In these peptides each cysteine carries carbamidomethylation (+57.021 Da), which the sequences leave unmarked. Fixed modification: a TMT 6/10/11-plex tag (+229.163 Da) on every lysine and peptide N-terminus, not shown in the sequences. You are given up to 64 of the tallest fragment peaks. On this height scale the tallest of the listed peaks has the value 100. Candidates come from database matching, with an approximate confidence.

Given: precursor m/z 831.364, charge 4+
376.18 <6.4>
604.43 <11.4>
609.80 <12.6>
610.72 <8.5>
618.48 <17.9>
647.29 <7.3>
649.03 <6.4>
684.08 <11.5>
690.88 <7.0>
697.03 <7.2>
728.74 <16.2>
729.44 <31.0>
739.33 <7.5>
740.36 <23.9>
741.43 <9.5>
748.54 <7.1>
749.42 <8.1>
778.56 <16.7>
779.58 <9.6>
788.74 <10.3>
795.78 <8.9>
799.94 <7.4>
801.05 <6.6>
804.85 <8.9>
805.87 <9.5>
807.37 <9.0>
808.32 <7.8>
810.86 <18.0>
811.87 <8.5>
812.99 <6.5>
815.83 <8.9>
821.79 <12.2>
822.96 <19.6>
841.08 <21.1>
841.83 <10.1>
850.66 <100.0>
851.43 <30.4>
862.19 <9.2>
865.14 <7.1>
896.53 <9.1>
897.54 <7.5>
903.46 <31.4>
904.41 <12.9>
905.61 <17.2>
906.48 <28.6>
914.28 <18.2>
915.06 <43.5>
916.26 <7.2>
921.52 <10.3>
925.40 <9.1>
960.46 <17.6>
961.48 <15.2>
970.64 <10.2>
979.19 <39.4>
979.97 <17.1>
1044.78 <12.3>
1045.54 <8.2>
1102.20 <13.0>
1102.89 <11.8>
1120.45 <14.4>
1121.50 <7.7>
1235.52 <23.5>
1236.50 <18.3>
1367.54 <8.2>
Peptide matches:
* FFTDYGCDMEQGSVCTYHPGAVHCVR - very strong
Calculated monoisotopic mass: 3321.4303 Da; Explained intensity: 39%; Bond coverage: 11 of 25; From protein: Sushi domain-containing protein 2 (SUSD2, Q9UGT4); Organism: Homo sapiens; Measured neutral mass: 3321.427 Da; Residues whose order the peaks leave open: F1-D4, V14-C15, T16-R26
Annotated peaks: 649.03 is y11^2, 740.36 is b4, 778.56 is y13^2, 807.37 is y21^3, 821.79 is y14^2, 850.66 is y15^2, 903.46 is b5, 904.41 is b5 13C, 914.28 is y16^2, 960.46 is b6, 979.19 is y17^2, 1102.20 is y19^2, 1120.45 is b7, 1121.50 is b7 13C, 1235.52 is b8, 1236.50 is b8 13C, 1367.54 is b22-H2O^2

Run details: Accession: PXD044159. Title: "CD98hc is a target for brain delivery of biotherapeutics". The sample was obtained from Homo sapiens. The proteins underwent trypsin digestion. Note that the data were acquired on Orbitrap Fusion with CID fragmentation. Fragments were measured at unit resolution, so match them within 0.5 m/z.